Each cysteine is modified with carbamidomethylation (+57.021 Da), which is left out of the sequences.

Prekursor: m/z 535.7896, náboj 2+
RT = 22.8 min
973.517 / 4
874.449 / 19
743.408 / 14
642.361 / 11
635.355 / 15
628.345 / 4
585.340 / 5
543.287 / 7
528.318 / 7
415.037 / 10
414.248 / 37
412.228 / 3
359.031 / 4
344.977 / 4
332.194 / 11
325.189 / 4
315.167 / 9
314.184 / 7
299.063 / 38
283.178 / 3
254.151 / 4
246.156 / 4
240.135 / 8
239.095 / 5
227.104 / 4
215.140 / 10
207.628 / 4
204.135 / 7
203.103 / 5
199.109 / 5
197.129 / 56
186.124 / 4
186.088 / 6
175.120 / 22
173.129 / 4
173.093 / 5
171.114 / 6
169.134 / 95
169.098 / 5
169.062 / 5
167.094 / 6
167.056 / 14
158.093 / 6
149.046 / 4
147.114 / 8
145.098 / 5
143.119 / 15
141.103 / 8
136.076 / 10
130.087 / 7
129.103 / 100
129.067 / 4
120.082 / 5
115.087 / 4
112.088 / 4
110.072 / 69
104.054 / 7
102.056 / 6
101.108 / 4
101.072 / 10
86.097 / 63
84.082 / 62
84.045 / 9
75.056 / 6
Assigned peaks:
  147.114 y1 +K
  204.135 y2 +G
  332.194 y3 +Q
  528.318 y5 +PV
  585.340 y6 +G
  642.361 y7 +G
  743.408 y8 +T
  874.449 y9 +M
  973.517 y10 +V
  197.129 b2 +PV
  129.103 y1-H2O
  130.087 y1-NH3
  186.124 y2-H2O
  314.184 y3-H2O
  315.167 y3-NH3
  169.134 a2
  254.151 int. GPV
  325.189 int. PVQ
  84.045 imm. Q-NH3
  84.082 imm. K-NH3
  101.072 imm. Q
  101.108 imm. K
  104.054 imm. M
Candidate peptides:
  PVMTGGPVQGK (prob. 0.99)
PTMs: none; Elemental formula: C46H79N13O14S; Explained intensity: 51%; Protein match: Hydrazine synthase subunit alpha (kuste2861, Q1Q0T2); Protein positions: 29-39

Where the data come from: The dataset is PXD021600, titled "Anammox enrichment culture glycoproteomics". Species in the dataset: Candidatus Kuenenia stuttgartensis and Candidatus Brocadia sapporoensis. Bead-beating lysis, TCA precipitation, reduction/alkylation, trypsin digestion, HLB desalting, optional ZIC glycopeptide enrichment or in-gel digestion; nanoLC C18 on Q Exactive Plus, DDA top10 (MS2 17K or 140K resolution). Protein cleavage by trypsin. The fragments were produced by HCD.